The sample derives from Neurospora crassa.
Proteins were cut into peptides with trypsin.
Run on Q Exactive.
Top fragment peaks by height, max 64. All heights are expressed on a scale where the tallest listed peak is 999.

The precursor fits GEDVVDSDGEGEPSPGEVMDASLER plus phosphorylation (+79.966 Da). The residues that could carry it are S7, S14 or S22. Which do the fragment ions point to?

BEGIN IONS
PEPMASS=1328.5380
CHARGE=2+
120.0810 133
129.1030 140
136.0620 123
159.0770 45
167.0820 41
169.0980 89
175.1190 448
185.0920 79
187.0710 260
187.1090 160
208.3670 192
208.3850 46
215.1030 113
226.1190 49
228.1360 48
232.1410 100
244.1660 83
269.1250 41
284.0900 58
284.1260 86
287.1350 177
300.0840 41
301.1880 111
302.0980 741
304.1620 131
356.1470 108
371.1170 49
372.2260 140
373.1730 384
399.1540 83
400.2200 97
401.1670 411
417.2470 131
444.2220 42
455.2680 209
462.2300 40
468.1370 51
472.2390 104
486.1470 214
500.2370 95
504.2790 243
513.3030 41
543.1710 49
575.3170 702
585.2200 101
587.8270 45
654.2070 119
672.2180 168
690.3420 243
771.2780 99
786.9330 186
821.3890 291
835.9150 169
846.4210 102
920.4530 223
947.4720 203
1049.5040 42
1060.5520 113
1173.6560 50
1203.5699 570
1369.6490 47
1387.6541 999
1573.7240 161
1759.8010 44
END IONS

ion(s): y13 at 1387.6541, y15 at 1573.7240 and y17 at 1759.8010 | fits: S7 | does not fit: S14. The modification must be on S7, not on S22, to fit y5 at 575.3170, y11 at 1203.5699 and y13 at 1387.6541. S7 is the site: GEDVVDS(+79.97)DGEGEPSPGEVMDASLER.

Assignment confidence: confident, 99%
Ion assignments: a2 (159.0770), int(PS-H2O) (167.0820), y1 (175.1190), int(PS) (185.0920), b2 (187.0710), int(DV-CO) (187.1090), int(DV) (215.1030), b3-H2O (284.0900), int(GEP) (284.1260), y2-NH3 (287.1350), b3 (302.0980), y2 (304.1620), a4 (373.1730), y3-NH3 (400.2200), b4 (401.1670), y3 (417.2470), a5 (472.2390), b5 (500.2370), y4 (504.2790), y5 (575.3170), y6 (690.3420), y7 (821.3890), y8 (920.4530), y9 (1049.5040), y11 (1203.5699), y13-H2O (1369.6490), y13 (1387.6541), y15 (1573.7240), y17 (1759.8010)